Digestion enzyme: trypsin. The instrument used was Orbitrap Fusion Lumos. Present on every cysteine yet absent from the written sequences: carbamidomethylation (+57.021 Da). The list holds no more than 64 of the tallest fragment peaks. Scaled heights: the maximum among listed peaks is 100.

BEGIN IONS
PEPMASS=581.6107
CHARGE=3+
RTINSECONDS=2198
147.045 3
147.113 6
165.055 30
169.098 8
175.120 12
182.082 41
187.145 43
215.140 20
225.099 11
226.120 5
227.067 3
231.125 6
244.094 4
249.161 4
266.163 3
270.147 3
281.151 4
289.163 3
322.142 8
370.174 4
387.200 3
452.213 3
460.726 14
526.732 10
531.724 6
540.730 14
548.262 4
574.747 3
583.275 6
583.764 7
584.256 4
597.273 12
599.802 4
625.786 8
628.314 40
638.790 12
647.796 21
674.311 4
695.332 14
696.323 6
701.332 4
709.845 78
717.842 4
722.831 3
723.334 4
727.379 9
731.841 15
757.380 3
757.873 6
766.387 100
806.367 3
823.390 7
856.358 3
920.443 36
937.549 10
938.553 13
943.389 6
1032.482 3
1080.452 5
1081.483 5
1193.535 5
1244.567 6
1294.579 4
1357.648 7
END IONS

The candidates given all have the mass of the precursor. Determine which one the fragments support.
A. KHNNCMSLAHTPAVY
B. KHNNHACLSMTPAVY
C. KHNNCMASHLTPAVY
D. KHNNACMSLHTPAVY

C. Matching b and y ions: 9 for A, 9 for B, 13 for C and 11 for D.

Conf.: 0.99
Annotation: 182.08 y1, 647.80 b11(2+), 731.84 b13(2+), 540.73 b9(2+), 638.79 b11-18(2+), 597.27 b10(2+), 696.32 b12(2+), 531.72 b9-18(2+), 943.39 b8, 1193.54 b10, 1080.45 b9, 723.33 b13-17(2+), 281.15 y2, 1294.58 b11, 270.15 internal-TPA, 722.83 b13-18(2+), 856.36 b7, 266.16 b2